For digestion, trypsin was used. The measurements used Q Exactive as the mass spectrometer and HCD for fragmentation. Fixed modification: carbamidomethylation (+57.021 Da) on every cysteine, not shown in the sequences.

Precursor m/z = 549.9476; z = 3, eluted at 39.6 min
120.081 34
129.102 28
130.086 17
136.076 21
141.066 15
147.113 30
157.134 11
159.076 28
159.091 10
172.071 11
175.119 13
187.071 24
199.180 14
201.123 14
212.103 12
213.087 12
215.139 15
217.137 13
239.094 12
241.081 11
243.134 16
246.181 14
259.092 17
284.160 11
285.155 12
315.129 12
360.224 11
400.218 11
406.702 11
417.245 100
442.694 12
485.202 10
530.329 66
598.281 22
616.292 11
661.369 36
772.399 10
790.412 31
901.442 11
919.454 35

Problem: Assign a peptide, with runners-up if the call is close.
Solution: GEQTSLIEEMIGNVK
Confidence in the match: confident

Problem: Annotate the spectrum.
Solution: 129.10 (y1-H2O) | 130.09 (y1-NH3) | 147.11 (y1) | 159.08 (a2) | 172.07 (internal-GN) | 187.07 (b2) | 201.12 (internal-SL) | 215.14 (internal-IE-CO) | 241.08 (internal-EE-H2O) | 243.13 (internal-IE) | 246.18 (y2) | 259.09 (internal-EE) | 285.16 (internal-IGN) | 315.13 (b3) | 360.22 (y3) | 400.22 (y4-NH3) | 417.25 (y4) | 485.20 (b5-H2O) | 530.33 (y5) | 598.28 (b6-H2O) | 616.29 (b6) | 661.37 (y6) | 772.40 (y7-H2O) | 790.41 (y7) | 901.44 (y8-H2O) | 919.45 (y8)

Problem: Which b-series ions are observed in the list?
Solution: b2, b3 and b6.